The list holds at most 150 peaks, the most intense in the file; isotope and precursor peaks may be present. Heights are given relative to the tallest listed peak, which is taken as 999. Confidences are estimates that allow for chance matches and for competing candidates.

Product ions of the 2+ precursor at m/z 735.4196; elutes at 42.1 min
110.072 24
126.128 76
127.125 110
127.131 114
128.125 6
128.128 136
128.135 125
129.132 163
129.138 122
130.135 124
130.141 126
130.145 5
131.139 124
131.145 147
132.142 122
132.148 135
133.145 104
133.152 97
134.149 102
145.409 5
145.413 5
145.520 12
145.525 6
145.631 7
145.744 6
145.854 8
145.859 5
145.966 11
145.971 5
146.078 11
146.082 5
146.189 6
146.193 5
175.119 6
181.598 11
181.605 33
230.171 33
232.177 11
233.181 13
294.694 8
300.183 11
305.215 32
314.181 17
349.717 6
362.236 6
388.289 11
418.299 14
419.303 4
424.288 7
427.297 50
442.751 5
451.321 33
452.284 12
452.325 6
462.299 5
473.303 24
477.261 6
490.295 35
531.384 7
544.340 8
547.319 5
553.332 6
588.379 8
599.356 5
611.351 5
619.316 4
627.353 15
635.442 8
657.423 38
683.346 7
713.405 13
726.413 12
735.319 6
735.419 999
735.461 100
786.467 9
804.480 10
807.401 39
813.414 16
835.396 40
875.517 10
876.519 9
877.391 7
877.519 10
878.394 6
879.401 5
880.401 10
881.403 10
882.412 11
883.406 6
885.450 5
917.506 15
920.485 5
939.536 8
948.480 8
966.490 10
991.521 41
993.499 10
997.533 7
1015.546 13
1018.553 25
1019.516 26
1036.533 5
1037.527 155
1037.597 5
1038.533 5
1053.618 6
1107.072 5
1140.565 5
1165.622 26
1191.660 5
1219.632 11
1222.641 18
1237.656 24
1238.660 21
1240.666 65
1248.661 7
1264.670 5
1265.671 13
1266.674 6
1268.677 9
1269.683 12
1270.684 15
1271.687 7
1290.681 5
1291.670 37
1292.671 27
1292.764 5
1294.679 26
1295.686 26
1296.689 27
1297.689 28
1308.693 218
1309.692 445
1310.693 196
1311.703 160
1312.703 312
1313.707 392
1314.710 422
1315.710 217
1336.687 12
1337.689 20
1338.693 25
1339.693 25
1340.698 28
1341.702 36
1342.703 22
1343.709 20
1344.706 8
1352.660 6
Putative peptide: (+304.21)-FTMELAK(+304.21) plus a sodium ion in place of a proton (+21.982 Da), site not determined - 40%
Measured neutral mass: 1468.825 Da
Marked peaks: 126.13 is reporter, 127.13 is reporter, 127.13 is reporter, 128.13 is reporter, 128.13 is reporter, 128.14 is reporter, 129.13 is reporter, 129.14 is reporter, 130.14 is reporter, 130.14 is reporter, 130.15 is reporter, 131.14 is reporter, 131.15 is reporter, 132.14 is reporter, 132.15 is reporter, 133.15 is reporter, 133.15 is reporter, 134.15 is reporter, 305.22 is intact tag, 424.29 is a1+, 451.32 is y1+, 452.28 is b1+, 452.33 is y1+ iso1, 553.33 is b2+, 635.44 is y3+, 726.41 is parent-H2O++, 735.42 is parent++, 786.47 is y4+, 807.40 is a4+, 835.40 is b4+, 917.51 is y5+, 920.49 is a5+, 948.48 is b5+, 991.52 is a6+, 1018.55 is y6+, 1019.52 is b6+

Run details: The analysed material came from Mus musculus. Sample conditions: multiplex: pooled TMTpro-16plex channels of mixed experimental conditions. Proteins were subjected to digestion with trypsin. MS2 spectra: HCD, acquired on Orbitrap Eclipse.